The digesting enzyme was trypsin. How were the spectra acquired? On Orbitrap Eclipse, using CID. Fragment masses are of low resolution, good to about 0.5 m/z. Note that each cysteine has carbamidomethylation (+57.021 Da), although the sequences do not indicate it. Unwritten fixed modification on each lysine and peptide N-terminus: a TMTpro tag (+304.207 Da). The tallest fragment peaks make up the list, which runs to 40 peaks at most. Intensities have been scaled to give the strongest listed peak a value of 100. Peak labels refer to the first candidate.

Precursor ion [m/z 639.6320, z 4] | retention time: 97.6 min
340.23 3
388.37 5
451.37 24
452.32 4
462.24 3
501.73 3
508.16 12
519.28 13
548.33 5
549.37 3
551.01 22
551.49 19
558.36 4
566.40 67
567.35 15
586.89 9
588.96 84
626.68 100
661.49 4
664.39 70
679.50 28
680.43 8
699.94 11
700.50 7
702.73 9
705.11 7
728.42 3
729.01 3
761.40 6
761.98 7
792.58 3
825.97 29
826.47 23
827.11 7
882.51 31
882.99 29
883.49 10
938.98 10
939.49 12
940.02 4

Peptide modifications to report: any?
None.

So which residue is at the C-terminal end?
The residue is lysine (K).

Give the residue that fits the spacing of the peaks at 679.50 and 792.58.
The gap is 113.08, which matches leucine or isoleucine (L/I), residue mass 113.08.

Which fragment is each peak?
[(340.23, "y3++"), (451.37, "y1"), (452.32, "y1 13C"), (548.33, "y2-H2O"), (566.40, "y2"), (567.35, "y2 13C"), (661.49, "y3-H2O"), (679.50, "y3"), (680.43, "y3 13C"), (705.11, "b10++"), (729.01, "y10-H2O++"), (761.40, "b11++"), (792.58, "y4"), (825.97, "b12++"), (882.51, "b13++"), (939.49, "b14++")]

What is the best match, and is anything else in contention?
VLHALDQQQAIELLLDK
Confidence in the match: almost certain

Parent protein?
Transcription termination factor Rho (rho, A0A291QGB5), residues 636 to 652.

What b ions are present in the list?
b10, b11, b12, b13 and b14.